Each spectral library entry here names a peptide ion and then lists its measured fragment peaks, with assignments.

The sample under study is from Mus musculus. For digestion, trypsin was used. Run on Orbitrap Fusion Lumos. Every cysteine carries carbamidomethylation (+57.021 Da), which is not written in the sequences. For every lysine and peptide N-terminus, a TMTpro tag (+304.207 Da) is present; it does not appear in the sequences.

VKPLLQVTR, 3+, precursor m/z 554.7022
110.07 13
120.08 4
158.09 3 y1-NH3
175.12 13 y1
197.13 4
230.17 10
259.14 2 y2-NH3
274.19 12
305.21 12 tag ion
323.23 5
376.25 3
376.29 4 a1
388.29 6
404.28 7 b1
418.30 5
451.32 21
452.29 3
489.34 9
503.29 2 y4
508.34 4
522.36 9
533.33 20
621.43 3
646.35 3
651.40 5
664.36 3
681.47 3
758.44 4
783.40 4
809.49 2 y7-NH3
811.43 5
826.51 17 y7
834.43 3
836.59 11 b2
872.48 7
884.45 11
912.44 16
953.49 3
983.51 2
1011.51 3
1018.73 2 a4
1046.72 12 b4
1102.69 5
1159.81 9 b5
1202.76 3
1258.81 6 y8
1276.81 9
1287.87 8 b6
1330.82 5
1334.83 8
1341.83 5
1343.82 10
1345.84 5
1347.84 19
1349.85 12
1351.85 31
1353.85 15
1372.82 3
1375.83 4
1379.85 9
1432.93 4
1488.95 6
1505.97 100
1531.96 4
Estimated confidence: secure